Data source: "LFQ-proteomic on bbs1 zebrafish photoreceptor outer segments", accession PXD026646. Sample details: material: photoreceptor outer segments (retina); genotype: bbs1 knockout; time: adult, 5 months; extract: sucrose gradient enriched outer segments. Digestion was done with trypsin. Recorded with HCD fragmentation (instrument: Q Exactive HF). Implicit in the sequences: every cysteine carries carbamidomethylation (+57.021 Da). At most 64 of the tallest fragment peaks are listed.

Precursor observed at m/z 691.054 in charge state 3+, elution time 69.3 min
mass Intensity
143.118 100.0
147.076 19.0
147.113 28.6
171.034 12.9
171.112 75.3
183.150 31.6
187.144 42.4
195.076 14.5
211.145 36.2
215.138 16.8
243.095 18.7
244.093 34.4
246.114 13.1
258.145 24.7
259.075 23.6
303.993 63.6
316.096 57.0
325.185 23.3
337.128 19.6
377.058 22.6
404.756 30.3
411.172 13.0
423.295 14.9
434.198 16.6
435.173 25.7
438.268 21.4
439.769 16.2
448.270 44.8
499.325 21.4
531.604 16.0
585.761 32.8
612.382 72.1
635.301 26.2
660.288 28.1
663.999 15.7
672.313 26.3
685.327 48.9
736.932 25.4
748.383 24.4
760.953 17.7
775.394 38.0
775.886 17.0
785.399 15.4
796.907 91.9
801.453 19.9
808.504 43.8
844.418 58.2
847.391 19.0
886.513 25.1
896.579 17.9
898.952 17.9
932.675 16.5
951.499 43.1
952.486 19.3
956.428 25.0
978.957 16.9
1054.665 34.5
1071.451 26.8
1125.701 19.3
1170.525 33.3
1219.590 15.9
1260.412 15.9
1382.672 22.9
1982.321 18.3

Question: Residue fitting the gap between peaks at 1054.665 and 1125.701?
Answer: For a gap of 71.036, the match is alanine (A), with residue mass 71.037.

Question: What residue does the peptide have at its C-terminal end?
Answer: The residue is lysine (K).

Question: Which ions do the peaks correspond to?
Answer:
y1 +K 147.113
y5 499.325
y11 1054.665
y12 +A 1125.701
y15^2+ +TM(+15.99)V 736.932
y16^2+ +E 801.453
y18^2+ +GL 886.513
b2 +AV 171.112
b8 847.391
a2 143.118
VAS internal 258.145

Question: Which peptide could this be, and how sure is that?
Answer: AVEGLETM(+15.99)VASAGLVKPGVVK
Reliability: very strong, 99%

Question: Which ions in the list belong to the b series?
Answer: b2 and b8.